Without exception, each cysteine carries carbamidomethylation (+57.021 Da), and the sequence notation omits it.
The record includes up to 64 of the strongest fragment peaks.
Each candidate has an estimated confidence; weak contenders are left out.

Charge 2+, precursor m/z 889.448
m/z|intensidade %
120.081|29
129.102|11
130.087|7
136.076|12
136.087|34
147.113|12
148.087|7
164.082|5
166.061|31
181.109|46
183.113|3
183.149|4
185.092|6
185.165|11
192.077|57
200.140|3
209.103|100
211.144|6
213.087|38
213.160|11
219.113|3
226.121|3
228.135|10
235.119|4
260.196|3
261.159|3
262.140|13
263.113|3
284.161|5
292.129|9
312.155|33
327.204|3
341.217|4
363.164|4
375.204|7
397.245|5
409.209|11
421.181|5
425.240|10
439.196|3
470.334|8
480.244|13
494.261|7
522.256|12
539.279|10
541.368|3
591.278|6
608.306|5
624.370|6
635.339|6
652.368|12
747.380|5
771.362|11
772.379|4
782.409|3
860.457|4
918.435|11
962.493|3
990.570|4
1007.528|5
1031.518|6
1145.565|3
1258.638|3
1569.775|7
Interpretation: AHPDVLNLFYQAFDK [confident]
Molecular formula: C84H120N20O23
Monoisotopic mass: 1776.8835 Da
Intensity explained: 69%
Bond coverage: 12 of 14
Protein: Probable ATPase (PMI0740, B4ET52)
Protein positions: 727-741
Neutral mass: 1776.881 Da
Peak assignments: imm. F = 120.08, y1-H2O = 129.10, y1-NH3 = 130.09, imm. Y = 136.08, y1 = 147.11, a2 = 181.11, int. PD-CO = 185.09, int. VL-CO = 185.17, int. LN-CO = 200.14, b2 = 209.10, int. PD = 213.09, int. VL = 213.16, int. AF = 219.11, int. LN = 228.14, int. HP = 235.12, int. LF = 261.16, y2 = 262.14, int. YQ = 292.13, int. PDV = 312.16, int. VLN = 327.20, int. LNL = 341.22, int. YQA = 363.16, int. NLF = 375.20, y3 = 409.21, b4 = 421.18, int. PDVL = 425.24, int. FYQ = 439.20, y4 = 480.24, int. PDVLN = 539.28, y5-NH3 = 591.28, y5 = 608.31, int. PDVLNL = 652.37, b7 = 747.38, y6 = 771.36, b8 = 860.46, y7 = 918.44, b9 = 1007.53, y8 = 1031.52, y9 = 1145.57, y10 = 1258.64, y13 = 1569.78

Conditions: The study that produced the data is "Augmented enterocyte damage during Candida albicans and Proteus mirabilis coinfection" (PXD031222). Organisms in this study: Candida albicans and Proteus mirabilis HI4320. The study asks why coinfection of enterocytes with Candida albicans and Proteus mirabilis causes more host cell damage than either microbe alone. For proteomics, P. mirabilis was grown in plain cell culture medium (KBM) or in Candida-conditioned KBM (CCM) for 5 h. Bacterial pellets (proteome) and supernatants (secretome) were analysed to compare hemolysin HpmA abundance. The proteins had been digested by trypsin. Measurements were performed with Q Exactive HF as the instrument.